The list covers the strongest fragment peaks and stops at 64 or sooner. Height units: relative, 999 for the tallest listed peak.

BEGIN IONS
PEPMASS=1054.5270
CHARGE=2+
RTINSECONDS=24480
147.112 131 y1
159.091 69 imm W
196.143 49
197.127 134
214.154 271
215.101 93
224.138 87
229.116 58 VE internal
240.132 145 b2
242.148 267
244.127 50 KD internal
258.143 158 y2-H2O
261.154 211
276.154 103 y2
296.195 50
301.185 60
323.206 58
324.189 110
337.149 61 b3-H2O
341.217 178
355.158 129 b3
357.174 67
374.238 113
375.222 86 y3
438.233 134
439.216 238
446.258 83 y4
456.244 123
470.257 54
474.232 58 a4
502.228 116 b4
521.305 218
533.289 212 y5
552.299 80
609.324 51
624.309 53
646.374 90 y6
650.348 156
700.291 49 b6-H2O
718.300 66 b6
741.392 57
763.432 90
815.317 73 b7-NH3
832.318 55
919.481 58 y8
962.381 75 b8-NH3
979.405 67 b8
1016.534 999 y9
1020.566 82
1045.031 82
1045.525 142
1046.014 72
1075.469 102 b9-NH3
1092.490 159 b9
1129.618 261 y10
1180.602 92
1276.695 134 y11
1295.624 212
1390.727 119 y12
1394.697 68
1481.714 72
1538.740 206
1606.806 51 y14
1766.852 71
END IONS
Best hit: (pyro)-QKDFSENFLPSWLSAVEK
Assignment confidence: 0.90
Other contenders: n/a
Chemical formula: C98H142N22O30
Monoisotopic mass: 2107.0262 Da
Mass error: +6.3 ppm
Explained intensity: 48%
Cleavages seen: 14 of 17
Residues the ladder does not order: Q1-K2, S5-E6, S11-W12
Likely co-fragmented peptide: QLVDLGSVDC(cam)GSLLEFLNK, 2+, precursor 1054.04. Ions: 242.148 is b2, 261.154 is y2, 341.217 is b3, 374.238 is y3, 456.244 is b4, 521.305 is y4, 650.348 is y5, 763.432 is y6, 1020.566 is y9, 1180.602 is y10, 1295.624 is y11, 1394.697 is y12, 1481.714 is y13, 1538.740 is y14, 1766.852 is y16

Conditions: Source species: Trichoplax sp. H2. Conditions of this sample: material: whole animals. Digested with trypsin. Instrument used: Q Exactive. Fragmentation used: HCD.